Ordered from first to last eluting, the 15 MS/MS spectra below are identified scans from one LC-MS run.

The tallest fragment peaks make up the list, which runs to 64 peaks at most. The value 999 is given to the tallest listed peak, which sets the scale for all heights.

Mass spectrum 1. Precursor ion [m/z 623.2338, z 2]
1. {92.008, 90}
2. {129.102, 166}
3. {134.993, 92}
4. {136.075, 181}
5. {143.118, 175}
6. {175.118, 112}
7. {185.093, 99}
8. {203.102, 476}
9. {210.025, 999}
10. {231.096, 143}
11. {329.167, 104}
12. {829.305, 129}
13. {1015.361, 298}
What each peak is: 175.118 = y1 +R, 829.305 = y6, 1015.361 = y8 +DA, 231.096 = b2 +TE, 203.102 = a2, 136.075 = Imm-Y
Leading candidate: TEDAC(cam)YNC(cam)GR - 0.90

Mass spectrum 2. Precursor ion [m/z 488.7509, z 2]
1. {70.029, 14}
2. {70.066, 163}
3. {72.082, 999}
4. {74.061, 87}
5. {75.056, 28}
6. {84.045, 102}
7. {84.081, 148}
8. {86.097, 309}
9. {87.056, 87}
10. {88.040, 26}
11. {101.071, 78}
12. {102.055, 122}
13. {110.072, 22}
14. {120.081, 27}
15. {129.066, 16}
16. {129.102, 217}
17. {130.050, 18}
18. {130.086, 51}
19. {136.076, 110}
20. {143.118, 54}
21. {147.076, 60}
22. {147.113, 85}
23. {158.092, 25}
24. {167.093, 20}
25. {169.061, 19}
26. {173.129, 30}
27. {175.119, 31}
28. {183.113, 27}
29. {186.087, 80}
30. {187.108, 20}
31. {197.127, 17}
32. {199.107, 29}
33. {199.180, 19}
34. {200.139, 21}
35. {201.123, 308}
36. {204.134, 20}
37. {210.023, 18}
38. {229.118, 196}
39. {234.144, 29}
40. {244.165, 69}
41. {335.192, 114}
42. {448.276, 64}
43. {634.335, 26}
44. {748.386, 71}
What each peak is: 147.113 = y1 +K, 234.144 = y2 +S, 335.192 = y3 +T, 448.276 = y4 +I, 634.335 = y6 +AD, 748.386 = y7 +N, 229.118 = b2 +VE, 129.102 = y1-H2O, 130.086 = y1-NH3, 201.123 = a2, 158.092 = int NA-CO, 186.087 = int NA, 72.082 = Imm-V, 74.061 = Imm-T, 84.045 = Imm-E-H2O, 84.081 = Imm-K-NH3, 86.097 = Imm-L/I, 87.056 = Imm-N, 88.040 = Imm-D, 102.055 = Imm-E
Leading candidate: VENADITSK - 0.99

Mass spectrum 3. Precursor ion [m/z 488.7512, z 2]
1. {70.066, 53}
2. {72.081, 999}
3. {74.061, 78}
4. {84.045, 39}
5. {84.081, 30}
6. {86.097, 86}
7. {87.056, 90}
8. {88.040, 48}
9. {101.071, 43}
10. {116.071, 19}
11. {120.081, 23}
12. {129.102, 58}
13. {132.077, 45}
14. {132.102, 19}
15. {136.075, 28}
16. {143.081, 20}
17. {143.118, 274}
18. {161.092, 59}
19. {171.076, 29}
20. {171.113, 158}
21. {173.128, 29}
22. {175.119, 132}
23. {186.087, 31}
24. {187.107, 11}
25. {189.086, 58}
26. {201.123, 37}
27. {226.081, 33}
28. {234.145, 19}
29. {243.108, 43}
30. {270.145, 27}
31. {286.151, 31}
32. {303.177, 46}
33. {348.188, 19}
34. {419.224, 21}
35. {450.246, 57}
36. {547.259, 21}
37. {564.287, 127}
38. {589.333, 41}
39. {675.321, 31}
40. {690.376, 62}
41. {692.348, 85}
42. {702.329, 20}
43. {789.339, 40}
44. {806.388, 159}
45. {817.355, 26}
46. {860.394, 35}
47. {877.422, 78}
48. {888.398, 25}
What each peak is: 175.119 = y1 +R, 303.177 = y2 +Q, 450.246 = y3 +F, 564.287 = y4 +N, 692.348 = y5 +Q, 806.388 = y6 +N, 877.422 = y7 +A, 171.113 = b2 +VA, 286.151 = y2-NH3, 547.259 = y4-NH3, 675.321 = y5-NH3, 860.394 = y7-NH3, 143.118 = a2, 186.087 = int AN, 243.108 = int NQ, 72.081 = Imm-V, 84.045 = Imm-Q-NH3, 87.056 = Imm-N, 101.071 = Imm-Q, 120.081 = Imm-F
Leading candidate: VANQNFQR - 0.99
Probably mixed in: TSVTVAANSK/2 at m/z 489.27, with 189.086 = b2, 234.145 = y2, 348.188 = y3, 419.224 = y4, 589.333 = y6, 690.376 = y7

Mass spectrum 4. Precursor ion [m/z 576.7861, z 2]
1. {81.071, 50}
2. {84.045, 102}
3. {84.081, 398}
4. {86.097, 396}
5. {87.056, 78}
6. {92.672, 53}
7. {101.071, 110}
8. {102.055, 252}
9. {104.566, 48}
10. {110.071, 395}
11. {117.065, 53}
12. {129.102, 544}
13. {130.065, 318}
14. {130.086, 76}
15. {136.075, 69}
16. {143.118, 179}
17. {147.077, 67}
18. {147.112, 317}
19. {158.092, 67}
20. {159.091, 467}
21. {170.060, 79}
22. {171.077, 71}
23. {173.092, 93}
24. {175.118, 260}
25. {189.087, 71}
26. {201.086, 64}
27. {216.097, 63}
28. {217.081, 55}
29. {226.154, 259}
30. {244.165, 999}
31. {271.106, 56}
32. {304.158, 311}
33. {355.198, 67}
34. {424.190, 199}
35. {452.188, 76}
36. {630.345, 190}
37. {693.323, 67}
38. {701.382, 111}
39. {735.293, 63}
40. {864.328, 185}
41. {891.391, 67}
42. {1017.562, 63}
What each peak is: 147.112 = y1 +K, 244.165 = y2 +P, 630.345 = y6, 701.382 = y7 +A, 201.086 = b2 +AE, 452.188 = b4 +NH, 693.323 = b7 +AGL, 129.102 = y1-H2O, 130.086 = y1-NH3, 226.154 = y2-H2O, 355.198 = y3-H2O, 891.391 = b9-H2O, 173.092 = a2, 424.190 = a4, 84.045 = Imm-E-H2O, 84.081 = Imm-K-NH3, 86.097 = Imm-L/I, 87.056 = Imm-N, 102.055 = Imm-E, 110.071 = Imm-H
Leading candidate: AENHAGLSEPK - 0.99

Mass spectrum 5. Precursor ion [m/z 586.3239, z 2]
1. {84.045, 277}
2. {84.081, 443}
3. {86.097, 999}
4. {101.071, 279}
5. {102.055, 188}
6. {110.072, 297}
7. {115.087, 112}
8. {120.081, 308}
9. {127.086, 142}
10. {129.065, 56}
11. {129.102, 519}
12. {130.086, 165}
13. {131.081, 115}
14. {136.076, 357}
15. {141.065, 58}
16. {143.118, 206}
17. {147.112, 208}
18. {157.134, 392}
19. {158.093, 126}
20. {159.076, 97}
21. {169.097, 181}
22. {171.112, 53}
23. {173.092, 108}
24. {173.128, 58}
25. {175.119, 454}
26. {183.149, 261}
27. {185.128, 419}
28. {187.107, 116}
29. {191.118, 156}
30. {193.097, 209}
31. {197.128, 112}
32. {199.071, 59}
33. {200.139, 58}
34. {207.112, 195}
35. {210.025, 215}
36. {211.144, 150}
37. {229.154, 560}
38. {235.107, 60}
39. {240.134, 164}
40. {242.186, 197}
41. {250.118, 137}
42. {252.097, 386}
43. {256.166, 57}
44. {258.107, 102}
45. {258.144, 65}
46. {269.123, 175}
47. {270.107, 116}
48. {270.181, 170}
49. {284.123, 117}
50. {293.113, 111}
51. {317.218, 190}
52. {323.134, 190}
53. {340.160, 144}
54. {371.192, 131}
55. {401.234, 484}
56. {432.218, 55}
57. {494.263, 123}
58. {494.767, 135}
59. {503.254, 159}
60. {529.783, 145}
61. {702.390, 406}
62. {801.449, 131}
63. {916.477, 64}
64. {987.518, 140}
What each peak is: 175.119 = y1 +R, 503.254 = y5, 801.449 = y8 +IGK, 401.234 = y8^2, 916.477 = y9 +D, 987.518 = y10 +A, 494.263 = y10^2, 529.783 = y11^2 +A, 185.128 = b2 +LA, 256.166 = b3 +A, 371.192 = b4 +D, 158.093 = y1-NH3, 157.134 = a2, 258.107 = int AAD, 84.045 = Imm-E-H2O, 84.081 = Imm-K-NH3, 86.097 = Imm-L/I, 102.055 = Imm-E, 494.767 = y10^2 iso1
Leading candidate: LAADIGKGAAER - 0.99

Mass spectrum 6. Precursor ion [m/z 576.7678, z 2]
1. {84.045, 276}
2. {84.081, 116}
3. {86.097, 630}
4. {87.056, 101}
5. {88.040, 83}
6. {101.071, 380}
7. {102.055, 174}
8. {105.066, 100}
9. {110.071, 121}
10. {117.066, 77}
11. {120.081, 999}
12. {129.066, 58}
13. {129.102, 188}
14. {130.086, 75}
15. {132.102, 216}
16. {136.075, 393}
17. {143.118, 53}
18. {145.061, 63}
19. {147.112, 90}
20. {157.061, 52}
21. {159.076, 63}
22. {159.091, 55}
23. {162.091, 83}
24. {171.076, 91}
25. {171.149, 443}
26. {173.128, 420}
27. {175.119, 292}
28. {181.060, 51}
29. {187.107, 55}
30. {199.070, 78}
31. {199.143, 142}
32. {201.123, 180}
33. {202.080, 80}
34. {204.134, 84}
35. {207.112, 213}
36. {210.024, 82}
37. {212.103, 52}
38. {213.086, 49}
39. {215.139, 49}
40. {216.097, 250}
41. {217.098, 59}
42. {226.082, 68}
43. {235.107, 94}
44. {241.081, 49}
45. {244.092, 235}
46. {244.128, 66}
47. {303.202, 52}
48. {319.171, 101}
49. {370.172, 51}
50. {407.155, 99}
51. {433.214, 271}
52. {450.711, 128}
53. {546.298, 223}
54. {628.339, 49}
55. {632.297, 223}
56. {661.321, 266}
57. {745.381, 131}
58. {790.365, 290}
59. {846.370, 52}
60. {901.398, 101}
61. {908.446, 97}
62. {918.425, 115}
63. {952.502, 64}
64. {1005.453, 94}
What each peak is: 175.119 = y1 +R, 319.171 = y3 +SG, 433.214 = y4 +N, 546.298 = y5 +I, 661.321 = y6 +D, 790.365 = y7 +E, 918.425 = y8 +Q, 1005.453 = y9 +S, 235.107 = b2 +FS, 901.398 = y8-NH3, 450.711 = y8-H2O^2, 217.098 = b2-H2O, 207.112 = a2, 84.045 = Imm-E-H2O, 86.097 = Imm-L/I, 87.056 = Imm-N, 88.040 = Imm-D, 101.071 = Imm-Q, 102.055 = Imm-E, 120.081 = Imm-F
Leading candidate: FSQEDINSGR - 0.99

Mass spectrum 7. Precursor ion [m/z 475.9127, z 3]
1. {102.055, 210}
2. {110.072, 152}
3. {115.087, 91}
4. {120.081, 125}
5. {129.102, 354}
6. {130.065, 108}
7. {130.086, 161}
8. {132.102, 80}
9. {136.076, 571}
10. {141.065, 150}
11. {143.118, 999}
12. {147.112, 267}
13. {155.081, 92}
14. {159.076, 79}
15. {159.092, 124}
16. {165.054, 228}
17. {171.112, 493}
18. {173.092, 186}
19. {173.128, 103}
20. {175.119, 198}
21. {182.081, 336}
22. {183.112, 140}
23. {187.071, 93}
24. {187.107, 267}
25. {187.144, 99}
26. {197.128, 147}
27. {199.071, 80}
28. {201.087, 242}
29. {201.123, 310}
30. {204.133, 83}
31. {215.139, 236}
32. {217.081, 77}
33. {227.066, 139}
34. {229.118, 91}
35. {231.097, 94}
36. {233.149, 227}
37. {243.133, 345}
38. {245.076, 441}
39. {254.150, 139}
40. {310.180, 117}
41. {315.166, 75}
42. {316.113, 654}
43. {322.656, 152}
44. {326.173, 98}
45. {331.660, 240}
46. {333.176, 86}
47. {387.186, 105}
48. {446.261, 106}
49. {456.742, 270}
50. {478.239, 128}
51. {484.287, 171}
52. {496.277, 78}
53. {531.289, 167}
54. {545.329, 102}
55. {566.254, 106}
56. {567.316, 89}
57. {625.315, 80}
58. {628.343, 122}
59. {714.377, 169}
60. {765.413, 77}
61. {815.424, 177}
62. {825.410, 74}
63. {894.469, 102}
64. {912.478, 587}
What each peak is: 147.112 = y1 +K, 484.287 = y4 +HSL, 714.377 = y6 +TE, 815.424 = y7 +T, 912.478 = y8 +P, 456.742 = y8^2, 171.112 = b2 +VA, 129.102 = y1-H2O, 130.086 = y1-NH3, 894.469 = y8-H2O, 143.118 = a2, 316.113 = int AED, 566.254 = int PTTEH, 102.055 = Imm-E, 110.072 = Imm-H
Leading candidate: VAEDVPTTEHSLK - 0.99

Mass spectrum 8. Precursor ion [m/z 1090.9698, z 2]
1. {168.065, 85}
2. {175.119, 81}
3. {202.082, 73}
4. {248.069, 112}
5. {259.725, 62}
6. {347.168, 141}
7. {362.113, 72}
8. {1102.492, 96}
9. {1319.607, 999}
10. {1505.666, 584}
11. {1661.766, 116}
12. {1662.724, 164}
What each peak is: 175.119 = y1 +R, 347.168 = y3 +GD, 1319.607 = y13, 1505.666 = y15 +GE, 1661.766 = y17 +GV, 248.069 = b2 +SC(cam), 362.113 = b3 +N, 202.082 = int NS
Leading candidate: SC(cam)NSAGVGEPSEETGATTVGDR - 0.90

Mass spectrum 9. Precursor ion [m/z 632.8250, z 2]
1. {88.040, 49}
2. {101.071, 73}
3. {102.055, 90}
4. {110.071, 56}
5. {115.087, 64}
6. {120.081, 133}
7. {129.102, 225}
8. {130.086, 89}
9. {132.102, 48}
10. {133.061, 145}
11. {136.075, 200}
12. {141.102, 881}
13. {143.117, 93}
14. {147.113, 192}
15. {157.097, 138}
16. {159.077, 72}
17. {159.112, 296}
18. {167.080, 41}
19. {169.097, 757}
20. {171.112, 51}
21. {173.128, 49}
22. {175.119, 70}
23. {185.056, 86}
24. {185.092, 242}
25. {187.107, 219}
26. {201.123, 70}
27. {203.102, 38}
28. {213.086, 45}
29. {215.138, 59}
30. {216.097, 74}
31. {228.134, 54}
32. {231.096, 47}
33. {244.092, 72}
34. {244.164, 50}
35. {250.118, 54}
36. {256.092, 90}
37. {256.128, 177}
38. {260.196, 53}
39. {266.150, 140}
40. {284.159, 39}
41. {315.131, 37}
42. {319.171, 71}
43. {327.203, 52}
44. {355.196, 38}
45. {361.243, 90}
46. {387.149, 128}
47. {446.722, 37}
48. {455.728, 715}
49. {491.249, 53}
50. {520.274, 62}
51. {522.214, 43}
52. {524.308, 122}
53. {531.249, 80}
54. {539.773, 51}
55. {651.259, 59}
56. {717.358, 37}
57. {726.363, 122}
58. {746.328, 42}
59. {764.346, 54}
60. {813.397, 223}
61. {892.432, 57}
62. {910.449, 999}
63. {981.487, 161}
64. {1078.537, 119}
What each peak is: 147.113 = y1 +K, 260.196 = y2 +L, 361.243 = y3 +T, 524.308 = y4 +Y, 726.363 = y6 +SD, 813.397 = y7 +S, 910.449 = y8 +P, 455.728 = y8^2, 981.487 = y9 +A, 491.249 = y9^2, 1078.537 = y10 +P, 539.773 = y10^2, 187.107 = b2 +VS, 284.159 = b3 +P, 355.196 = b4 +A, 129.102 = y1-H2O, 130.086 = y1-NH3, 892.432 = y8-H2O, 446.722 = y8-H2O^2, 169.097 = b2-H2O, 266.150 = b3-H2O, 159.112 = a2, 327.203 = a4, 157.097 = int SP-CO, 167.080 = int SP-H2O, 185.092 = int SP, 215.138 = int TL, 256.128 = int SPA, 387.149 = int PSSD, 651.259 = int PSSDYT, 88.040 = Imm-D, 136.075 = Imm-Y
Leading candidate: VSPAPSSDYTLK - 0.99

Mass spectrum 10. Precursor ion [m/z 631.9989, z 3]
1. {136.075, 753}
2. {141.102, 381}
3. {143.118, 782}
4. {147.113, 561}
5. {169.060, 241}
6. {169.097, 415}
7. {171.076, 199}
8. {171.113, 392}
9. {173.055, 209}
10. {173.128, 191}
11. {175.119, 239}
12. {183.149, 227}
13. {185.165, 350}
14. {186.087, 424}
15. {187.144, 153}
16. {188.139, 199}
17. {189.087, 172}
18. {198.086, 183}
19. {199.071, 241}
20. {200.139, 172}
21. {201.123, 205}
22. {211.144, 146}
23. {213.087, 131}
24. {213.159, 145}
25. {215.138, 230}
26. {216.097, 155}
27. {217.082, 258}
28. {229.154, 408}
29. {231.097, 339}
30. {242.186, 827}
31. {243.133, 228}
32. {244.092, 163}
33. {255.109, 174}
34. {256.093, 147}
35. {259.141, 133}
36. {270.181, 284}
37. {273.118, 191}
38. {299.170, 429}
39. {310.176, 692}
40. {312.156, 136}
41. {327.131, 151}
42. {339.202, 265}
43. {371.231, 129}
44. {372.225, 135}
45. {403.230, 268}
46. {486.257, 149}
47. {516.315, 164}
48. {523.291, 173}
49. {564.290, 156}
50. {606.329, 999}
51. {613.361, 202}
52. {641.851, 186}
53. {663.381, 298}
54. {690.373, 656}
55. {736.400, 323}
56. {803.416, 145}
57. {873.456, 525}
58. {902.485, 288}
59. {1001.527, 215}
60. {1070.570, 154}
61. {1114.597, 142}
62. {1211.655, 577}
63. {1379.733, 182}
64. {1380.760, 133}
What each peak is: 147.113 = y1 +K, 310.176 = y2 +Y, 523.291 = y4 +NV, 736.400 = y6 +NV, 873.456 = y7 +H, 1114.597 = y9 +LQ, 1211.655 = y10 +P, 606.329 = y10^2, 641.851 = y11^2 +A, 1379.733 = y12 +P, 690.373 = y12^2, 171.113 = b2 +LG, 299.170 = b3 +Q, 143.118 = a2, 141.102 = int PA-CO, 169.097 = int PA, 183.149 = int PL-CO, 186.087 = int GQ, 189.087 = int SE-CO, 198.086 = int QS-H2O, 199.071 = int SE-H2O, 211.144 = int PL, 216.097 = int QS, 217.082 = int SE, 255.109 = int GQS-H2O, 273.118 = int GQS, 339.202 = int PLQ, 136.075 = Imm-Y
Leading candidate: LGQSEPAPLQHNVNVYK - 0.99

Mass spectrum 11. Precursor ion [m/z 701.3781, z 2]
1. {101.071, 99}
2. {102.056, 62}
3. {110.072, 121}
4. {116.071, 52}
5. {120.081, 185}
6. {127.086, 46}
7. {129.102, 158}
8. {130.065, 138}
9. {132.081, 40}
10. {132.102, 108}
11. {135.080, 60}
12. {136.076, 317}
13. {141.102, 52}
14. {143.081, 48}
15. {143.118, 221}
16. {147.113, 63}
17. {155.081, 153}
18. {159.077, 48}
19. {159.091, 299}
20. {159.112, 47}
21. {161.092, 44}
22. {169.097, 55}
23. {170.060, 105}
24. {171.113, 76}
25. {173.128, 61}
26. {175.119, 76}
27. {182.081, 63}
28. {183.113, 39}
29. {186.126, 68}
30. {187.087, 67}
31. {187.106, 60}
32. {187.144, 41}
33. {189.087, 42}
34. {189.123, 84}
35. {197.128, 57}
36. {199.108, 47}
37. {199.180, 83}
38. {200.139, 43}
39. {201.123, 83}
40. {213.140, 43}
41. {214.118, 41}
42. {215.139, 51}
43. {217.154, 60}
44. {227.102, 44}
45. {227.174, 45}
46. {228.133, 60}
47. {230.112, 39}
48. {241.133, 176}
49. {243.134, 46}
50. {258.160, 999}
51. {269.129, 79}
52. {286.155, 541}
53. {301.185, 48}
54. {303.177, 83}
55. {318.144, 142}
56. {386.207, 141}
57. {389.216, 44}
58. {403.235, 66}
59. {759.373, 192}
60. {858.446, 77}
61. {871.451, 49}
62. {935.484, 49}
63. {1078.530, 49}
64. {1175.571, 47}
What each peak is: 175.119 = y1 +R, 303.177 = y3 +GA, 759.373 = y8, 858.446 = y9 +V, 1078.530 = y11 +GY, 1175.571 = y12 +P, 227.174 = b2 +IL, 286.155 = y3-NH3, 199.180 = a2, 214.118 = int VGG, 318.144 = int PGY, 101.071 = Imm-Q, 136.076 = Imm-Y
Leading candidate: ILPGYVGGVQDGAR - 0.90

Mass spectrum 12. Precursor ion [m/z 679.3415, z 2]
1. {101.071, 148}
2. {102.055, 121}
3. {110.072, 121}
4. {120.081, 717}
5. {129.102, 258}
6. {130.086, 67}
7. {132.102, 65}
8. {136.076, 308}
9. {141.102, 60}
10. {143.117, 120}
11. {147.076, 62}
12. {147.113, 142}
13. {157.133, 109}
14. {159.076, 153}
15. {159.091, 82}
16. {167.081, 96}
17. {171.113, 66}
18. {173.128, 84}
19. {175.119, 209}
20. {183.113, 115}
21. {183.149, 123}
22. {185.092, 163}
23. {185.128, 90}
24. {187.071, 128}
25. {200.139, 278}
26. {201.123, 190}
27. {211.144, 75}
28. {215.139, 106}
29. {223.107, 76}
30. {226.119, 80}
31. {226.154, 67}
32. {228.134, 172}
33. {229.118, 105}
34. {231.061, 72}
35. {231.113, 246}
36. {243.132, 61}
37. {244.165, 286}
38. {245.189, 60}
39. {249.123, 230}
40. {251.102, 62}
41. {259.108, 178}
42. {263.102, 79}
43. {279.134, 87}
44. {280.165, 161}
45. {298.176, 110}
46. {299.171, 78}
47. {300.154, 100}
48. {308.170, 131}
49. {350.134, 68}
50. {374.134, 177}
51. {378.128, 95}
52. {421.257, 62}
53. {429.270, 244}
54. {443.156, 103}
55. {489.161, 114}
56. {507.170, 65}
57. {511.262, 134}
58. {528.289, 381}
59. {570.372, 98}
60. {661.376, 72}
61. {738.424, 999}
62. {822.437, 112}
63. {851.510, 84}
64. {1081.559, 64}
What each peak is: 175.119 = y1 +R, 528.289 = y4 +PQQ, 738.424 = y6 +PL, 851.510 = y7 +L, 1081.559 = y9 +DD, 507.170 = b4, 511.262 = y4-NH3, 259.108 = b2-H2O, 374.134 = b3-H2O, 489.161 = b4-H2O, 102.055 = a1, 249.123 = a2, 378.128 = int FDD, 101.071 = Imm-Q, 120.081 = Imm-F
Leading candidate: EFDDLPLPQQR - 0.99

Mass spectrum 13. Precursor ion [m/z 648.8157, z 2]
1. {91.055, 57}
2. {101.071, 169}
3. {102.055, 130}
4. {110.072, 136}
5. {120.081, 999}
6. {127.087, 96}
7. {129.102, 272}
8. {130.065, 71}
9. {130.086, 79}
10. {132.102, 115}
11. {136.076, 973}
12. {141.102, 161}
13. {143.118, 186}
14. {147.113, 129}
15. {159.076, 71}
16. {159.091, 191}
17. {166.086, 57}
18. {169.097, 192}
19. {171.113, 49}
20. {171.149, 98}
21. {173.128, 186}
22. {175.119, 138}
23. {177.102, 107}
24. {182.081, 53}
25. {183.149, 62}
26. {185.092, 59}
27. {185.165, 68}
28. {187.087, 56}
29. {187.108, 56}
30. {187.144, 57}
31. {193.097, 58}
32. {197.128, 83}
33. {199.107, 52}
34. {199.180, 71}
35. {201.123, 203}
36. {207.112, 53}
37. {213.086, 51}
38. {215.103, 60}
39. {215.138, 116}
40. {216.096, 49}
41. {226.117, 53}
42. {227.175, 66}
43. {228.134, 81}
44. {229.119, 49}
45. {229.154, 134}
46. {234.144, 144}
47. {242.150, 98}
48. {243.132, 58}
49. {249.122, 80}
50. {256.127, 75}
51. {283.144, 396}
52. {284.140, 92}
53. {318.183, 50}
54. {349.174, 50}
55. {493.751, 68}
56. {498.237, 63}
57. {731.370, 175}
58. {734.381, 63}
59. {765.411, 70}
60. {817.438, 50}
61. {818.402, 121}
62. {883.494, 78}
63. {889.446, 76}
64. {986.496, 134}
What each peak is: 147.113 = y1 +K, 234.144 = y2 +S, 349.174 = y3 +D, 731.370 = y6 +PWV, 818.402 = y7 +S, 889.446 = y8 +A, 986.496 = y9 +P, 493.751 = y9^2, 129.102 = y1-H2O, 130.086 = y1-NH3, 283.144 = a2, 141.102 = int PA-CO, 159.076 = int AS, 169.097 = int PA, 185.092 = int SP, 187.108 = int VD-CO, 215.103 = int VD, 284.140 = int PW, 498.237 = int PWVD, 120.081 = Imm-F, 136.076 = Imm-Y, 159.091 = Imm-W
Leading candidate: YFPASPWVDSK - 0.99

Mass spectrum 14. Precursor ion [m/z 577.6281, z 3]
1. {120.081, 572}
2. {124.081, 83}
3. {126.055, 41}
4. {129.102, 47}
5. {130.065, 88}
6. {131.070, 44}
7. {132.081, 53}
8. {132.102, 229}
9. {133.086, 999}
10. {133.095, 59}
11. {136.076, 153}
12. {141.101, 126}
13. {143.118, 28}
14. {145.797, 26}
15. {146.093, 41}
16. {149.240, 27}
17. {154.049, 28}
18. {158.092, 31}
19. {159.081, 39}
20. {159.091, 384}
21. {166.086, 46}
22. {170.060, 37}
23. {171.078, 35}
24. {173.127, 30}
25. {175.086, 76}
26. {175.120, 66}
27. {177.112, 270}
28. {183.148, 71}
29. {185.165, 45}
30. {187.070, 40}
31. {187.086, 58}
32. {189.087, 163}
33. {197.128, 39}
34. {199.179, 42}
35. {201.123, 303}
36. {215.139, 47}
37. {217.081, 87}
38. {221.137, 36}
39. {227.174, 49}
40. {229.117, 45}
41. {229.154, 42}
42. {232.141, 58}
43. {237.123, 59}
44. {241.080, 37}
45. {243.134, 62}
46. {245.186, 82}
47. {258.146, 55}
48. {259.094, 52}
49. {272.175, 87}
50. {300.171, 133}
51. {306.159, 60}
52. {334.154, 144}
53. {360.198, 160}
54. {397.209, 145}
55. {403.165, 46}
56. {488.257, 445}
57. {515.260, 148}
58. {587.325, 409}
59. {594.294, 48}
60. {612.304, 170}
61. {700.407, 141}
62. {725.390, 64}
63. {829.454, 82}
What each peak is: 175.120 = y1 +R, 232.141 = y2 +G, 360.198 = y3 +Q, 488.257 = y4 +Q, 587.325 = y5 +V, 700.407 = y6 +L, 829.454 = y7 +E, 217.081 = b2 +SE, 403.165 = b3 +W, 158.092 = y1-NH3, 189.087 = a2, 258.146 = int SGL, 159.091 = Imm-W
Leading candidate: SEWSGLLEELVQQGR - 0.99

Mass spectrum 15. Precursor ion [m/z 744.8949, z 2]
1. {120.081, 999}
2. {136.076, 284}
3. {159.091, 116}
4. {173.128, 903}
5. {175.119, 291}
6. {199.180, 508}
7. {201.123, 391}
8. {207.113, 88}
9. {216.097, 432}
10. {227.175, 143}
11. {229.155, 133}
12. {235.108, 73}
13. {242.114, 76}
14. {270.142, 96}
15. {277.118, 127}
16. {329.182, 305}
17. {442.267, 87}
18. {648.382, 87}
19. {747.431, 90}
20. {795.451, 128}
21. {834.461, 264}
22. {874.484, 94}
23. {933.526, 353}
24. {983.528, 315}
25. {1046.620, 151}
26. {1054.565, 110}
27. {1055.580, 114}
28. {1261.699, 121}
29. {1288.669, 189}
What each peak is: 175.119 = y1 +R, 648.382 = y6, 795.451 = y7 +F, 983.528 = y9 +ST, 1054.565 = y10 +A, 1288.669 = y12 +SF, 201.123 = b2 +TV, 270.142 = b3-H2O, 173.128 = a2, 207.113 = int SF-CO, 235.108 = int SF, 120.081 = Imm-F
Leading candidate: TVSFASTFAAFLAR - 0.90
Probably mixed in: LISQIVSSITASLR/2 at m/z 744.44, with 227.175 = b2, 442.267 = b4, 747.431 = y7, 834.461 = y8, 1046.620 = y10

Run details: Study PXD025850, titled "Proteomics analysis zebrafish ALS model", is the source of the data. The sample was obtained from Danio rerio. Conditions of this sample: material: whole larvae; time: 6 days post fertilization. Proteins were proteolysed with trypsin. Run on Q Exactive.